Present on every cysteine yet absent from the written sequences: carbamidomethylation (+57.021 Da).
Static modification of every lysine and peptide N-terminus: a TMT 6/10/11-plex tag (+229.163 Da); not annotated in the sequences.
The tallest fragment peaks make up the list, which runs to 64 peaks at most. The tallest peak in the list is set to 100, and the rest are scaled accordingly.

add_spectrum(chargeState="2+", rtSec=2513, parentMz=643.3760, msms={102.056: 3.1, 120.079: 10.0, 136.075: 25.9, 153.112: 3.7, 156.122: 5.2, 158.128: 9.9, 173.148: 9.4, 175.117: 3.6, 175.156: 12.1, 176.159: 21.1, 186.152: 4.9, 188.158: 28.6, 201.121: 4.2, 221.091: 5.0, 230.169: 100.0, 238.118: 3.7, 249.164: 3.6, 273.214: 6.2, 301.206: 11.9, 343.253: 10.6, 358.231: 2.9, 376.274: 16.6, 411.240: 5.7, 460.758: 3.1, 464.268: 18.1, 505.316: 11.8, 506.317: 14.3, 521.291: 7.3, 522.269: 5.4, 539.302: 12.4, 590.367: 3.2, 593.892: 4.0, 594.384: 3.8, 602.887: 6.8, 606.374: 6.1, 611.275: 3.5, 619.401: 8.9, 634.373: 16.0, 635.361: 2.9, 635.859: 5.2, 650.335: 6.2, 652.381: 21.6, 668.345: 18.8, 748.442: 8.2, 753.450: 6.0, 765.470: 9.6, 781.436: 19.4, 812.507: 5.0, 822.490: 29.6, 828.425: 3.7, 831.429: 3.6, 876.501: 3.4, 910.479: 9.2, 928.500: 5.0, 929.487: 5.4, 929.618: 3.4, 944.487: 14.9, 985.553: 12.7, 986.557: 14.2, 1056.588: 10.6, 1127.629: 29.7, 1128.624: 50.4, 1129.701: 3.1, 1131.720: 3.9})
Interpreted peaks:
| m/z | ion |
|---|---|
| 376.274 | y1+ |
| 505.316 | y2+ |
| 652.381 | y3+ |
| 765.470 | y4+ |
| 822.490 | y5+ |
| 985.553 | y6+ |
| 301.206 | b1+ |
| 464.268 | b2+ |
| 521.291 | b3+ |
| 634.373 | b4+ |
| 781.436 | b5+ |
| 910.479 | b6+ |
| 635.361 | y3-NH3+ |
| 748.442 | y4-NH3+ |
| 273.214 | a1+ |
| 606.374 | a4+ |
| 753.450 | a5+ |
| 102.056 | immonium E |
| 120.079 | immonium F |
| 136.075 | immonium Y |
| 230.169 | intact tag |
| 986.557 | y6+ isotope |
Proposed sequence: AYGLFEK
Conf.: near certain
Molecular formula: C56[13C]8H98N10[15N]2O15; Monoisotopic mass: 1284.7484 Da; Precursor error: -8.5 ppm; Matched intensity: 50%; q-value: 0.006; Protein: Ribosomal protein L3 (HaLaN_24324, A0A6A0A2R5); Location: 195-201; Peptide ends: one end was not made by the enzyme

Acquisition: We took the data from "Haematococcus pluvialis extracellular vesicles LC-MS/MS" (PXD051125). Experimental condition: organism: Haematococcus pluvialis; material: extracellular vesicles from culture medium; treatment: high light (350 µmol/m2/s) and sodium acetate (45 mM) stress; extract: exosome protein extraction kit, tryptic peptides; method: TMT labelling, HPLC fractionation, LC-MS/MS. enzyme=trypsin.